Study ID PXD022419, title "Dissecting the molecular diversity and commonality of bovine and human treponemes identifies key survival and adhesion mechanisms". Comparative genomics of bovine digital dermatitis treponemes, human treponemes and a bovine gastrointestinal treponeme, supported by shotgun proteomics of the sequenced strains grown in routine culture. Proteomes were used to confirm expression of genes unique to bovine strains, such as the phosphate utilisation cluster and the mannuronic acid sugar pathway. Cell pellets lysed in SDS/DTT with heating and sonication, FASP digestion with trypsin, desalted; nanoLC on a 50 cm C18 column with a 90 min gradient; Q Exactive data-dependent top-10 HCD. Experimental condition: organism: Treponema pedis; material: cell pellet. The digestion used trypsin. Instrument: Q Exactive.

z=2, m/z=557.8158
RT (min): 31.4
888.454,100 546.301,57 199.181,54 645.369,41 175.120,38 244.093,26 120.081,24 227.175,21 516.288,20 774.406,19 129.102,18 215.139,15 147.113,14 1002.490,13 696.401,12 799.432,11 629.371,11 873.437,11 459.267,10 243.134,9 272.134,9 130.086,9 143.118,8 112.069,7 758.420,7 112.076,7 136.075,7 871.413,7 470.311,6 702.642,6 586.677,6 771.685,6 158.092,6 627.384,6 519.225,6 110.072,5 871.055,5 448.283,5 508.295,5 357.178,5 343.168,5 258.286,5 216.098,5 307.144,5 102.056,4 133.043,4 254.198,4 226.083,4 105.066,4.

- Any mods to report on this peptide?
  No, none to report.

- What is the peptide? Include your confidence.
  {"IINEVSGINR": 0.99}

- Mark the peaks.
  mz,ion
102.056,imm E
158.092,y1-NH3
175.120,y1
199.181,a2
216.098,int NE-CO
226.083,int NE-H2O
227.175,b2
244.093,int NE
272.134,y2-NH3
357.178,int INE
459.267,y4
546.301,y5
645.369,y6
774.406,y7
888.454,y8
Probable second peptide in the scan: IEDELGVNAR, 2+, precursor 558.29. Ions: b2 243.134, y5 516.288, y6 629.371, y7 758.420, y8 873.437, y9 1002.490